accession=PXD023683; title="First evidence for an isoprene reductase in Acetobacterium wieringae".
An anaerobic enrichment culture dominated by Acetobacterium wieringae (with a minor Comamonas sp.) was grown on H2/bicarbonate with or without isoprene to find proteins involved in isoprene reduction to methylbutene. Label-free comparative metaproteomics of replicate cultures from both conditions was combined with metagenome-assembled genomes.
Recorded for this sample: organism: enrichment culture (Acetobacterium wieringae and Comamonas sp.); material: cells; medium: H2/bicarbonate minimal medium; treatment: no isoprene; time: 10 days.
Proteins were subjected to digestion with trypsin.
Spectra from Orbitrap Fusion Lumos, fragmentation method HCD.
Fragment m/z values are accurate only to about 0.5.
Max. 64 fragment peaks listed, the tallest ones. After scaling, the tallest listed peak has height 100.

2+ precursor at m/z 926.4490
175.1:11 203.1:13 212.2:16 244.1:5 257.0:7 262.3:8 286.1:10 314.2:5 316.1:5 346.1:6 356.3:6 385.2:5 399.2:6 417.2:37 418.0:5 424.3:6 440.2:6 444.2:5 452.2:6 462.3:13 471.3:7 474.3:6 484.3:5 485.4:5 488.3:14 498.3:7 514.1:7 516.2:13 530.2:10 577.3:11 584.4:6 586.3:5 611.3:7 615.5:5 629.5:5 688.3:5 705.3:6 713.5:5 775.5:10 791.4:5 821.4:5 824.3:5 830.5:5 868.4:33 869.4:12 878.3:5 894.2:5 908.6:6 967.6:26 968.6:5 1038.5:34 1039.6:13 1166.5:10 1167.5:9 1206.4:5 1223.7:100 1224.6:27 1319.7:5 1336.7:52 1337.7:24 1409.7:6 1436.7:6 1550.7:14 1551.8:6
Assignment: AMVDVLGQAVYQDAESR
Chance of being right: 0.99
Error: +0.1 ppm
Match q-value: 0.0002
Measured neutral mass: 1850.883 Da
Residues the ladder does not order: A1-M2, A14-E15, S16-R17
What each peak is: 175.1 y1 or a2; 203.1 b2; 244.1 y2-H2O; 262.3 y2; 399.2 b4-H2O; 417.2 b4; 418.0 b4 isotope; 444.2 y4-H2O; 462.3 y4; 484.3 y8^2; 488.3 a5; 498.3 b5-H2O; 516.2 b5; 577.3 y5; 611.3 b6-H2O; 688.3 y6-NH3; 705.3 y6; 868.4 y7; 869.4 y7 isotope; 967.6 y8 or b10-NH3; 1038.5 y9; 1039.6 y9 isotope; 1166.5 y10; 1167.5 y10 isotope; 1223.7 y11; 1224.6 y11 isotope; 1319.7 y12-NH3; 1336.7 y12; 1337.7 y12 isotope; 1550.7 y14; 1551.8 y14 isotope